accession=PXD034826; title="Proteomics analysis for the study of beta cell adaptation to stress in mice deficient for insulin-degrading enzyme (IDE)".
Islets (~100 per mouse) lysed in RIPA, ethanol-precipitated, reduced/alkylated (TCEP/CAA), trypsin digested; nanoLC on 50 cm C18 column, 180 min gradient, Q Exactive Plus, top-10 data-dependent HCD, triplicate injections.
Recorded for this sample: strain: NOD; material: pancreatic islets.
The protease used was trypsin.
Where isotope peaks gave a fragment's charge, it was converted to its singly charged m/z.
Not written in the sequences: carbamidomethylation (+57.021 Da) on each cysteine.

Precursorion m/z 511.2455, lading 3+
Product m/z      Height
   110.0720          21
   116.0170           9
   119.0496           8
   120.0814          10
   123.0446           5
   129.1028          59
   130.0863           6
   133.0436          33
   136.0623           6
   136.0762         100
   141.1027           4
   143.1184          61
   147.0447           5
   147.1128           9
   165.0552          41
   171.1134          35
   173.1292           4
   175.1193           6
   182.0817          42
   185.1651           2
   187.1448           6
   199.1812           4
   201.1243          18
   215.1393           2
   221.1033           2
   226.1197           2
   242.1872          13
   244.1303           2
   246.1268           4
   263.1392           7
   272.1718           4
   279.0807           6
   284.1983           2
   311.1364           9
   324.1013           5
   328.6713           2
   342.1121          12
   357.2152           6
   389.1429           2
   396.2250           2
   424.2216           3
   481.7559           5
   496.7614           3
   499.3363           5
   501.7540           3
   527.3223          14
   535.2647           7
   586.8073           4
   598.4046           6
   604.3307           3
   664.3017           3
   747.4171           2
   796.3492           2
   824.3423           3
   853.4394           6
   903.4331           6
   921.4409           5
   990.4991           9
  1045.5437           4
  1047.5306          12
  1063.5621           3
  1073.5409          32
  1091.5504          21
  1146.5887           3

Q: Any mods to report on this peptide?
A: Nope.

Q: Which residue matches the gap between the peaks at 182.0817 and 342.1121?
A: Between the peaks lies a gap of 160.0304, matching cysteine (C) with carbamidomethylation, for which the residue mass is 160.0306.

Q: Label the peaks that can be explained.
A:
y1 +Y 182.0817
y2 +C 342.1121
b2 +AV 171.1134
b3 +L 284.1983
b5 +KD 527.3223
b8 +PND 853.4394
b9 +H 990.4991
b10 +T 1091.5504
y2-H2O 324.1013
b10-H2O 1073.5409
b11-H2O 2+ 586.8073
a2 143.1184
a10 1063.5621
internal TV-CO 173.1292
internal TV 201.1243
internal LK 242.1872
internal KD 244.1303
internal LKD 357.2152
internal PNDHTV 664.3017
imm H 110.0720
imm C(cam) 133.0436
imm Y 136.0762

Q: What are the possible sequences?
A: AVLKDPNDHTVCY (confidence 99%)